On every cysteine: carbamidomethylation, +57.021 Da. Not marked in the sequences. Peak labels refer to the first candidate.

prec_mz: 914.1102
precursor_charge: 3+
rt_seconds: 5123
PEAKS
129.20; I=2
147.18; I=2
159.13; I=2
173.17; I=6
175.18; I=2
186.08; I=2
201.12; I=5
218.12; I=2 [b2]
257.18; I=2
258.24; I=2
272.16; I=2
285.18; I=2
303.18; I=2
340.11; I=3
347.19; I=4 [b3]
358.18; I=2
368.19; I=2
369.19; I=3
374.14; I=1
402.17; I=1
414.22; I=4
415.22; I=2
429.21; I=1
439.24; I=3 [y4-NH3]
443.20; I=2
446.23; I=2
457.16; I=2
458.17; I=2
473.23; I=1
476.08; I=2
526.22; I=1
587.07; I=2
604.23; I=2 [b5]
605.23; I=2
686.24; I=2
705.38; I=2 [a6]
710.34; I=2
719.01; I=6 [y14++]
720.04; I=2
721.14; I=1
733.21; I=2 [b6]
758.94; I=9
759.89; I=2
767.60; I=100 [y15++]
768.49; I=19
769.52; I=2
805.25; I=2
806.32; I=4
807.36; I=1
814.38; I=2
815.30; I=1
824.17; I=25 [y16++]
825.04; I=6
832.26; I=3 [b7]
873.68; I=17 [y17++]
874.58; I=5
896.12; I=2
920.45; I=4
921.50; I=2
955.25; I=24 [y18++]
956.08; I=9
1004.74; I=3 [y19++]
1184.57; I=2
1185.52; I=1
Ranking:
#1 GCEEQEVYVIPPPARPCSASGLPAR (98%)
Chemical formula: C117H186N34O38S2 | Matched intensity: 58% | Protein match: Embryonal Fyn-associated substrate (Efs, Q64355) | Residues whose order the peaks leave open: G1-C2, E4-Q5, P12-R25

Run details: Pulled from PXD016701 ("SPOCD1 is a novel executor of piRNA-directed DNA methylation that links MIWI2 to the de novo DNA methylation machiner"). The biological source of the sample is Mus musculus. Conditions of this sample: material: foetal testis; time: embryonic day 16.5; genotype: Spocd1 HA-tagged (Spocd1HA/+); treatment: benzonase; extract: anti-HA immunoprecipitation. The proteins were cleaved with trypsin. Fragment spectra were generated by HCD and measured on Orbitrap Fusion Lumos. Fragment masses are of low resolution, good to about 0.5 m/z.